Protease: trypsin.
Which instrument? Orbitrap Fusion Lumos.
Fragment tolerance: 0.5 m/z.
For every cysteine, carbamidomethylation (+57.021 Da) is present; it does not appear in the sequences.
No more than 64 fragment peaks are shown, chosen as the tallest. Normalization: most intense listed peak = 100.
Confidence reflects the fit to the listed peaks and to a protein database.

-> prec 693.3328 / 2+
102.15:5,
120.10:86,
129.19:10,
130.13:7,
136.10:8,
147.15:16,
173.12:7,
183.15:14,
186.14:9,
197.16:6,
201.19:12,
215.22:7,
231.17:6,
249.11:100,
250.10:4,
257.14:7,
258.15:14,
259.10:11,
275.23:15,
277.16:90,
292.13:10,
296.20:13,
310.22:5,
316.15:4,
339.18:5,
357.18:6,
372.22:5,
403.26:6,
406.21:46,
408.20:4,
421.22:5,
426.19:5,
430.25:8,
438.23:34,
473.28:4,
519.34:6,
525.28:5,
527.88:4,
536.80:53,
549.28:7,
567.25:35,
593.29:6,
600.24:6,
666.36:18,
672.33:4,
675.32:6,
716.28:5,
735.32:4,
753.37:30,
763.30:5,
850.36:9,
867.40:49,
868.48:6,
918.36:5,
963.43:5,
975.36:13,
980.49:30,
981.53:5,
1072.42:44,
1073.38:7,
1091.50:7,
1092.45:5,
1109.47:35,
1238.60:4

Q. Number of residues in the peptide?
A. 11 amino acid residues.

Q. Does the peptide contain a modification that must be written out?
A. Negative.

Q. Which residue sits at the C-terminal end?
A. Lysine, symbol K.

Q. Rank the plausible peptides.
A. FEELNSVEYQK
Confidence: 99%

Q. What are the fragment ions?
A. 147.15 = y1+ +K; 275.23 = y2+ +Q; 438.23 = y3+ +Y; 567.25 = y4+ +E; 666.36 = y5+ +V; 753.37 = y6+ +S; 867.40 = y7+ +N; 980.49 = y8+ +L; 1109.47 = y9+ +E; 1238.60 = y10+ +E; 277.16 = b2+ +FE; 406.21 = b3+ +E; 519.34 = b4+ +L; 129.19 = y1-H2O+; 257.14 = y2-H2O+; 258.15 = y2-NH3+; 421.22 = y3-NH3+; 549.28 = y4-H2O+; 735.32 = y6-H2O+; 850.36 = y7-NH3+; 963.43 = y8-NH3+; 1091.50 = y9-H2O+; 249.11 = a2+; 136.10 = imm Y; 868.48 = y7+ iso1; 981.53 = y8+ iso1

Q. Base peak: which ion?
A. At m/z 249.11 the ion is a2+, which denotes the first 2 residues (FE), charge 1+, minus CO.